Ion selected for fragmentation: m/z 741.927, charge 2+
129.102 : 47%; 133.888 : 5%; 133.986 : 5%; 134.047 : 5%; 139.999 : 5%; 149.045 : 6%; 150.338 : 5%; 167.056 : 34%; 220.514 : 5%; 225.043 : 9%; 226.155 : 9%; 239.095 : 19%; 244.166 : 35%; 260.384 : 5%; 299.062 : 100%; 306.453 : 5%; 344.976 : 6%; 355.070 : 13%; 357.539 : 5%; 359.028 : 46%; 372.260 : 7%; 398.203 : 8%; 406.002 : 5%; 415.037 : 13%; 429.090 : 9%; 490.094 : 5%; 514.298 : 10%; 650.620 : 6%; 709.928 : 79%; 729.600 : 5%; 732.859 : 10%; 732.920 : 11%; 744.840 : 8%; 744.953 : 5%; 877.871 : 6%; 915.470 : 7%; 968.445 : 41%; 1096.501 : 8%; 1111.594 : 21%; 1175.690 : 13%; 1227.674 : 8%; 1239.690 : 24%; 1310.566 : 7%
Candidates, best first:
1) VRPAATM[Oxidation]TAPVKPK: fairly confident, 90%
PTMs: oxidation on M7; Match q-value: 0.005; Protein: 205 kDa microtubule-associated protein (Map205, P23226)
Matched peaks:
  129.102 y1-H2O
  226.155 y2-H2O
  244.166 y2
  372.260 y3
  709.928 prec-CH4SO^2
  732.920 prec-H2O^2
  915.470 b9
  1111.594 b11
  1175.690 b12-CH4SO
  1227.674 y12
  1239.690 b12

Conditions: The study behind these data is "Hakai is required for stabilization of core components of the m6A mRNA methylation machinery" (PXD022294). Source organism: Drosophila melanogaster. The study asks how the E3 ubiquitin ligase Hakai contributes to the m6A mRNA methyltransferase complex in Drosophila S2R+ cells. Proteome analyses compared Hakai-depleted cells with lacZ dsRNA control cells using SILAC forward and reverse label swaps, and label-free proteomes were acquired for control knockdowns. Sample details: strain: S2R+; material: cells; genotype: control knockdown (lacZ dsRNA). Protease for the digest: trypsin. The fragmentation method was HCD, and the measurements were made on Q Exactive Plus.